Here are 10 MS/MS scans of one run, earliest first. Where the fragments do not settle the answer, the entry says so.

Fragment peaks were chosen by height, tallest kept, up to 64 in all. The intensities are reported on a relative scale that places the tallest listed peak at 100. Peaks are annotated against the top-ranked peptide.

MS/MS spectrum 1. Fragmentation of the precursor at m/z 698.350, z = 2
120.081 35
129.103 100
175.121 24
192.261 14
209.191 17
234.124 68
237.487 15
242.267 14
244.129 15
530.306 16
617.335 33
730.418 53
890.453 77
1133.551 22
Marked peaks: {"890.453": "y7", "234.124": "a2", "730.418": "y6", "120.081": "immonium F", "617.335": "y5", "175.121": "y1", "530.306": "y4", "244.129": "DK internal"}
Peptide call: NFDKC[Carbamidomethyl]ISNQIR at M+1 - probable, 95%
Chemical formula: C58H95N19O19S
Bond coverage: 5 of 10
Order not shown by the fragments: N1-K4, N8-I10

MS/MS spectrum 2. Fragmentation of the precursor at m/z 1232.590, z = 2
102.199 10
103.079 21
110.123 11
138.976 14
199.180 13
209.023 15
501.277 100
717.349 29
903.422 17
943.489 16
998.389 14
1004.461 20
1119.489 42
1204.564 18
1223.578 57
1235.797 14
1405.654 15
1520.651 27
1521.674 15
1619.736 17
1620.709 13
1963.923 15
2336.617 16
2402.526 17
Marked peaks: {"501.277": "y4", "1223.578": "parent-H2O^2+", "1119.489": "y21^2+", "717.349": "y6", "1004.461": "y9", "1204.564": "y11", "903.422": "y8", "1619.736": "y15", "1963.923": "b19", "1405.654": "y13", "199.180": "a2"}
Peptide call: IISAN[Deamidated]GC[Carbamidomethyl]KVDNSSLTGESEPQTR - favoured, 65% or IISANGC[Carbamidomethyl]KVDNSSLTGESEPQTR at M+1 - outside chance, 20%

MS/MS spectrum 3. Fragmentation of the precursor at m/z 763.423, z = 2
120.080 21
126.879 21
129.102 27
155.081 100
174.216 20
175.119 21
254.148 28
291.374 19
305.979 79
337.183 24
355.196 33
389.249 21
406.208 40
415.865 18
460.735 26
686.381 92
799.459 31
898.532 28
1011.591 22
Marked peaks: {"155.081": "b2", "686.381": "y6", "355.196": "b4", "799.459": "y7", "254.148": "b3", "898.532": "y8", "129.102": "y1-H2O", "337.183": "b4-H2O", "389.249": "y3"}
Peptide call: [Delta:H(2)C(2)]-AGVTC[Carbamidomethyl]IVLPAENKK - probable, 85%
Bond coverage: 7 of 13
Order not shown by the fragments: A1-G2, C5-I6, P9-E11, N12-K14

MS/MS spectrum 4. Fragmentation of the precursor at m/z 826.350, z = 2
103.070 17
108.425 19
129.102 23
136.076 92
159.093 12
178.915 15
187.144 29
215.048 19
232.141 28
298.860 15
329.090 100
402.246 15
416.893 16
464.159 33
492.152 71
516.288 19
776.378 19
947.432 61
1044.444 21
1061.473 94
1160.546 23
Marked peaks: {"329.090": "b3", "1061.473": "y10", "136.076": "immonium Y", "492.152": "b4", "947.432": "y9", "464.159": "a4", "232.141": "y2", "1160.546": "y11", "1044.444": "y10-NH3", "776.378": "y7", "215.048": "b2", "516.288": "y5", "402.246": "y4"}
Peptide call: C[Pyro-carbamidomethyl]ANYVNGNMENAVGR - favoured, 75%

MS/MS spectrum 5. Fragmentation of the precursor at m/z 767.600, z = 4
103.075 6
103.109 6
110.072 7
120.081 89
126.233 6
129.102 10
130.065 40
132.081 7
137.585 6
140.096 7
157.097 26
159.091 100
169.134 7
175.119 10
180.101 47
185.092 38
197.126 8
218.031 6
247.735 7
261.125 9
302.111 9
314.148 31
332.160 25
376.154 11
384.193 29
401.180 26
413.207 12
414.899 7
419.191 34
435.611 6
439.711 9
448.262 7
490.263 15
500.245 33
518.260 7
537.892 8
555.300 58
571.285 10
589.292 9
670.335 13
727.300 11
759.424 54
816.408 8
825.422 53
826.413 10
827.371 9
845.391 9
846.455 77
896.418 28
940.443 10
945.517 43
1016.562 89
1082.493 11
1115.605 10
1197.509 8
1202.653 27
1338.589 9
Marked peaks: {"159.091": "immonium W", "120.081": "immonium F", "555.300": "y5", "384.193": "y7^2+", "896.418": "y8", "670.335": "y6", "376.154": "b3", "1082.493": "y9", "175.119": "y1", "261.125": "b2", "439.711": "y8-H2O^2+", "1197.509": "y10", "197.126": "b2-CH4SO", "110.072": "immonium H"}
Peptide call: LM[Oxidation]DFAIERGDTEGTFGLDWEPDSGHVR at M+1 - probable, 90%
Chemical formula: C133H196N36O46S
Bond coverage: 9 of 26
Order not shown by the fragments: L1-M2, F4-L17, S23-V26

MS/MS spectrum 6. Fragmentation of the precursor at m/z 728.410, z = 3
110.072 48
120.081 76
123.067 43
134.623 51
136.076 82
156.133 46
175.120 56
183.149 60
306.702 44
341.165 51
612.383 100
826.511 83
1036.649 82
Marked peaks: {"612.383": "y5", "826.511": "y7", "1036.649": "y9", "136.076": "immonium Y", "175.120": "y1"}
Peptide call: DLSVKYPEDVPITLPNLLR at M+1 - uncertain, 60%

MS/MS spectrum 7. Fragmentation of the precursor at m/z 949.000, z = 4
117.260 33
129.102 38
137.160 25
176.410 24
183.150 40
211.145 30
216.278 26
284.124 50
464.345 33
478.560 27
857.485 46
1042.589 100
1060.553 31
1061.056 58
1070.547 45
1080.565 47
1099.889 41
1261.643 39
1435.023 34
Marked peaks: {"1042.589": "y10", "1061.056": "y19^2+ isotope", "284.124": "PAD internal", "857.485": "y8", "1070.547": "b10", "183.150": "a2", "1060.553": "y19^2+", "211.145": "b2"}
Peptide call: LPADVSPINYSLC[Carbamidomethyl]LKPDLLDFTFEGKLEAAAQVR at M+2 - uncertain, 50% or LPADVSPIN[Deamidated]YSLC[Carbamidomethyl]LKPDLLDFTFEGKLEAAAQVR at M+1 - outside chance, 10%

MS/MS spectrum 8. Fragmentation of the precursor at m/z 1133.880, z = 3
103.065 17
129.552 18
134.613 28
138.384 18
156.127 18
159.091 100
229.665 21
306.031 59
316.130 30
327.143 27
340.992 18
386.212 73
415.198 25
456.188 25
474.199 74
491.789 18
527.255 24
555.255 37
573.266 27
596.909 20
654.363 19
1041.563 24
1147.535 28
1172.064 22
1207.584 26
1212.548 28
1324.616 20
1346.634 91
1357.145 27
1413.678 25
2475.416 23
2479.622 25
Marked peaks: {"159.091": "immonium W", "474.199": "b4", "386.212": "y4", "555.255": "b5-H2O", "316.130": "WE internal", "1357.145": "y24^2+", "327.143": "b3-H2O", "573.266": "b5", "1207.584": "y21^2+", "456.188": "b4-H2O", "415.198": "WEV internal", "1413.678": "y25^2+", "1172.064": "y20^2+", "1324.616": "y12"}
Peptide call: GTWEVIGIEALTSDYLYYISNEYKGM[Oxidation]PGGR at M+1 - uncertain, 60%

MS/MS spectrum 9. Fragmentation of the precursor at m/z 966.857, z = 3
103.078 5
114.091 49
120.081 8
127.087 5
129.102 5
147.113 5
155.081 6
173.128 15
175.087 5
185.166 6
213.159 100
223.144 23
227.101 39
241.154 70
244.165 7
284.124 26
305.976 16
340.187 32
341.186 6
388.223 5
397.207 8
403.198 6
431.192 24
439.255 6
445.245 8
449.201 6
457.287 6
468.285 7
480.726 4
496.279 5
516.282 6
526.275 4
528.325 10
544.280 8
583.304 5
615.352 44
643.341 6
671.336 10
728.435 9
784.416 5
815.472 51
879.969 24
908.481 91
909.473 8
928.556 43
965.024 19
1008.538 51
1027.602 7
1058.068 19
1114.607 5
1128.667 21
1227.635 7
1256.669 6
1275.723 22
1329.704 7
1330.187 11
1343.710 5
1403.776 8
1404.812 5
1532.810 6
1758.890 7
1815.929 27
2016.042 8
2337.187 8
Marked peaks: {"213.159": "a2", "908.481": "y17^2+", "241.154": "b2", "815.472": "y8", "1008.538": "y19^2+", "114.091": "a1", "615.352": "y6", "928.556": "y9", "227.101": "PE internal", "340.187": "PEL internal", "1815.929": "y17", "284.124": "GPE internal", "431.192": "FGPE internal", "879.969": "y16^2+", "223.144": "b2-H2O", "1275.723": "y12", "1128.667": "y11", "1058.068": "y20^2+", "965.024": "y18^2+", "528.325": "y5", "671.336": "b6", "728.435": "y7", "397.207": "GPEL internal", "120.081": "immonium F", "2016.042": "y19", "1403.776": "y13", "445.245": "b4", "244.165": "y2", "1329.704": "y25^2+", "439.255": "PELV internal", "643.341": "a6", "155.081": "GP internal", "457.287": "y4", "1114.607": "y21^2+", "388.223": "b3", "784.416": "b7", "129.102": "y1-H2O", "127.087": "GP-CO internal", "147.113": "y1"}
Peptide call: [Acetyl]-VVFGPELVSLGPEEQFTVLSLSAGRPK - probable, 85%
Chemical formula: C133H212N32O40
Bond coverage: 20 of 26
Order not shown by the fragments: V1-V2, P5-E6, P12-E14, T17-V18, G24-R25

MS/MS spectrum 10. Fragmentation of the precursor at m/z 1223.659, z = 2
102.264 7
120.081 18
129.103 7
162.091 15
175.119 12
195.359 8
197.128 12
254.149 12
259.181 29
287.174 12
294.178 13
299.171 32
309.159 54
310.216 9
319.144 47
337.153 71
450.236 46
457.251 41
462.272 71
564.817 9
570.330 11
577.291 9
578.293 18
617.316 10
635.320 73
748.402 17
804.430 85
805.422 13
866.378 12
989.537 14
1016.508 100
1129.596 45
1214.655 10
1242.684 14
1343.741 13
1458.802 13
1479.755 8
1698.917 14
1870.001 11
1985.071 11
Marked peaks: {"1016.508": "y9", "804.430": "y7", "635.320": "b5", "337.153": "b2", "462.272": "y4", "309.159": "a2", "319.144": "b2-H2O", "450.236": "b3", "1129.596": "y10", "299.171": "LQG internal", "120.081": "immonium F", "578.293": "b4", "748.402": "b6", "162.091": "a1", "989.537": "b8", "1242.684": "y11", "1698.917": "y15", "1343.741": "y12", "294.178": "y2", "1870.001": "b16", "1985.071": "b17", "1214.655": "parent-H2O^2+", "617.316": "b5-H2O", "577.291": "y5", "129.103": "y1-H2O"}
Peptide call: [Acetyl]-FFLQGIQLNTILPDARDPAFK - probable, 90%
Chemical formula: C115H176N28O31
Bond coverage: 14 of 20
Order not shown by the fragments: F1-F2, Q7-L8, P13-D14, A15-R16, P18-A19, F20-K21

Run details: Sample source (organism): Homo sapiens. Experimental condition: run type: fraction series; material: kidney cortex biopsy, pooled; fraction: gel slice 07. Cleavage enzyme: trypsin. These spectra were measured on Q Exactive HF.